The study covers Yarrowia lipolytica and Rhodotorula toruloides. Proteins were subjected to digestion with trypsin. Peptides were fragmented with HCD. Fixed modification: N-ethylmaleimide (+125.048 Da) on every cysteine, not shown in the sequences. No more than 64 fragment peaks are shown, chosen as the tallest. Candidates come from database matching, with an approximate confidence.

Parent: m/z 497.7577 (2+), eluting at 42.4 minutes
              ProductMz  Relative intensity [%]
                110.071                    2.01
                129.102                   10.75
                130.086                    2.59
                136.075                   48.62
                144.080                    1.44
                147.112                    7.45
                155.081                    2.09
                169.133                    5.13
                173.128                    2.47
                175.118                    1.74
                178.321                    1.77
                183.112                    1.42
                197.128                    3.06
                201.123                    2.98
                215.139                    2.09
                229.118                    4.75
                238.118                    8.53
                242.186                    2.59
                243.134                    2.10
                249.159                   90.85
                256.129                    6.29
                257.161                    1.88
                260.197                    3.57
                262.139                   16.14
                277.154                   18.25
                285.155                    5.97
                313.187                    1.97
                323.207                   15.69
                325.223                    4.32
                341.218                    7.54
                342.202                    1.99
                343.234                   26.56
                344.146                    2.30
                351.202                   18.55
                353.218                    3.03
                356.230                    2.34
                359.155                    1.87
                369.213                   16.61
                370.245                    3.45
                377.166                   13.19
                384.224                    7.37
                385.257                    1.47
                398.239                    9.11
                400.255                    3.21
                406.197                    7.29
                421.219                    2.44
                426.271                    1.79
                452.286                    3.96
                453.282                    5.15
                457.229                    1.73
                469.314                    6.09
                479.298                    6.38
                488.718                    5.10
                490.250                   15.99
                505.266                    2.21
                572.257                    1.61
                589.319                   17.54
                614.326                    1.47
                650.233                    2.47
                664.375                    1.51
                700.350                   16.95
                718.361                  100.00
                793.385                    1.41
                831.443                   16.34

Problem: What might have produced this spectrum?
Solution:
* YIEVIDDK | 99%

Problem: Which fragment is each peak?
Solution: [(129.102, "y1-H2O"), (130.086, "y1-NH3"), (136.075, "imm(Y)"), (147.112, "y1"), (201.123, "int(EV-CO)"), (215.139, "int(IE-CO)"), (229.118, "int(EV)"), (243.134, "int(IE)"), (249.159, "a2"), (262.139, "y2"), (277.154, "b2"), (342.202, "int(IEV)"), (344.146, "int(IDD)"), (359.155, "y3-H2O"), (377.166, "y3"), (406.197, "b3"), (457.229, "int(EVID)"), (490.250, "y4"), (505.266, "b4"), (589.319, "y5"), (700.350, "y6-H2O"), (718.361, "y6"), (831.443, "y7")]

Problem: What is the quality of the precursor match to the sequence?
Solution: m/z calculated: 497.7582. Resulting error: -1.0 ppm.

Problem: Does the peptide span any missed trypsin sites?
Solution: None present.